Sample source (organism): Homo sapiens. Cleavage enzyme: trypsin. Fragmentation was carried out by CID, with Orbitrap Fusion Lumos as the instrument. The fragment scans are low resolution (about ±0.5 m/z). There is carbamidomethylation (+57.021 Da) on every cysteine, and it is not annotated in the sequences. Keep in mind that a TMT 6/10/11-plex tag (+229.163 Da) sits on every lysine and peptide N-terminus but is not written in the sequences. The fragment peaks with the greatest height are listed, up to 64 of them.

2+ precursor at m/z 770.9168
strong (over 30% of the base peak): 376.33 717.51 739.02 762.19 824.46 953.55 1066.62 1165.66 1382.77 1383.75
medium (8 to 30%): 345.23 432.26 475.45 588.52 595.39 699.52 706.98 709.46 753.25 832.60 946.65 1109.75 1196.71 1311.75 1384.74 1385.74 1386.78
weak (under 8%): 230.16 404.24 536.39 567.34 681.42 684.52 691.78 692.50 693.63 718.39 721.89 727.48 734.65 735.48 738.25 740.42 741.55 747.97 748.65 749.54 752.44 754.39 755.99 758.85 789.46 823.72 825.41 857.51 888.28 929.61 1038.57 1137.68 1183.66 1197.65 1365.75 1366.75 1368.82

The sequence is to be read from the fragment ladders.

Neutral mass 1539.819 Da (precursor m/z 770.9168, 2+).

Beginning at water plus a proton (19.018), read the y ions from the C-terminus:
y1 376.33: +357.31 = K(+229.16)
y2 475.45: +99.12 = V
y3 588.52: +113.07 = L/I
y4 717.51: +128.99 = E
y5 832.60: +115.09 = D
y6 946.65: +114.05 = N
y7 1109.75: +163.10 = Y
y8 1196.71: +86.96 = S
Step from the last y ion to MH+: 344.12 = D with the terminal +229.16

Start at 1.007 (a proton) and follow the b series from the N-terminus:
b1 345.23: +344.22 = D with the terminal +229.16
b2 432.26: +87.03 = S
b3 595.39: +163.13 = Y
b4 709.46: +114.07 = N
b5 824.46: +115.00 = D
b6 953.55: +129.09 = E
b7 1066.62: +113.07 = L/I
b8 1165.66: +99.04 = V
From: last b ion; to: whole peptide (MH+ - H2O); difference: 357.16 = K(+229.16)

Sequence matched: DSYNDELVK (theoretical mass 1539.819 Da). Telling L from I takes more than these masses.

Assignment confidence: almost certain, 99%
What each peak is: b1 345.23, y1 376.33, a2 404.24, b2 432.26, y2 475.45, a3 567.34, y3 588.52, b3 595.39, a4 681.42, b4-NH3 692.50, y4-H2O 699.52, b4 709.46, y4 717.51, y4 M+1 718.39, precursor-H2O++ 762.19, b5 824.46, b5 M+1 825.41, y5 832.60, y6-NH3 929.61, y6 946.65, b6 953.55, a7 1038.57, b7 1066.62, y7 1109.75, a8 1137.68, b8 1165.66, y8 1196.71, y8 M+1 1197.65